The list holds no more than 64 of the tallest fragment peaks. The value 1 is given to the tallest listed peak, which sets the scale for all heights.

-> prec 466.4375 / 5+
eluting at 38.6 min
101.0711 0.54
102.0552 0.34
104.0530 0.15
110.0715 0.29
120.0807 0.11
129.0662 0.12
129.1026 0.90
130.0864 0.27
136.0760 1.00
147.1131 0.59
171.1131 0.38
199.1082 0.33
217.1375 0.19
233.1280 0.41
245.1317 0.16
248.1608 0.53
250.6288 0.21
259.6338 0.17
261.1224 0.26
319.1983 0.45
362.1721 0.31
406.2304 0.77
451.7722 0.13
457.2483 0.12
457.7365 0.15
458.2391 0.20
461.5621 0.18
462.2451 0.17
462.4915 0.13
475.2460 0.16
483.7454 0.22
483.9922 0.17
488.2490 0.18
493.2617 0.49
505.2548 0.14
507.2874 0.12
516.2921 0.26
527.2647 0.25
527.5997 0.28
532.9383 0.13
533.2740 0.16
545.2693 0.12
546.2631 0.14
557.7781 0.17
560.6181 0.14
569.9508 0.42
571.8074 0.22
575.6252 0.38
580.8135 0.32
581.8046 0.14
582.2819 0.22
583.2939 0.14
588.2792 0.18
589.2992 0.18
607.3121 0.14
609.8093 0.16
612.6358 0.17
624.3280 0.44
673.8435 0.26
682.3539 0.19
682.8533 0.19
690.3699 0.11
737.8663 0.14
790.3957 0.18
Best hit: TPYPSPNIHGHHLQQQSSATK
Confidence: 99%
Theoretical neutral mass: 2327.1407 Da; Mass error: +4.5 ppm; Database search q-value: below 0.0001; Residues the ladder does not order: T1-P2, P4-Q14
Fragment annotation:
101.0711 0.54 Imm-Q
102.0552 0.34 n/a
104.0530 0.15 n/a
110.0715 0.29 Imm-H
120.0807 0.11 n/a
129.0662 0.12 n/a
129.1026 0.90 y1-H2O
130.0864 0.27 y1-NH3
136.0760 1.00 Imm-Y
147.1131 0.59 y1
171.1131 0.38 a2
199.1082 0.33 b2
217.1375 0.19 n/a
233.1280 0.41 n/a
245.1317 0.16 n/a
248.1608 0.53 y2
250.6288 0.21 n/a
259.6338 0.17 n/a
261.1224 0.26 n/a
319.1983 0.45 y3
362.1721 0.31 b3
406.2304 0.77 y4
451.7722 0.13 n/a
457.2483 0.12 n/a
457.7365 0.15 n/a
458.2391 0.20 n/a
461.5621 0.18 n/a
462.2451 0.17 int. PNIH
462.4915 0.13 n/a
475.2460 0.16 n/a
483.7454 0.22 n/a
483.9922 0.17 n/a
488.2490 0.18 n/a
493.2617 0.49 y5
505.2548 0.14 n/a
507.2874 0.12 n/a
516.2921 0.26 n/a
527.2647 0.25 b14³⁺
527.5997 0.28 b14³⁺ 13C
532.9383 0.13 n/a
533.2740 0.16 n/a
545.2693 0.12 n/a
546.2631 0.14 n/a
557.7781 0.17 n/a
560.6181 0.14 n/a
569.9508 0.42 b15³⁺
571.8074 0.22 n/a
575.6252 0.38 n/a
580.8135 0.32 n/a
581.8046 0.14 n/a
582.2819 0.22 n/a
583.2939 0.14 n/a
588.2792 0.18 n/a
589.2992 0.18 n/a
607.3121 0.14 n/a
609.8093 0.16 n/a
612.6358 0.17 b16³⁺
624.3280 0.44 n/a
673.8435 0.26 n/a
682.3539 0.19 n/a
682.8533 0.19 n/a
690.3699 0.11 n/a
737.8663 0.14 n/a
790.3957 0.18 b14²⁺

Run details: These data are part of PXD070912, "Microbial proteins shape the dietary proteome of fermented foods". Protease used: trypsin. Mass spectrometer: Orbitrap Exploris 480. Fragmentation method: HCD.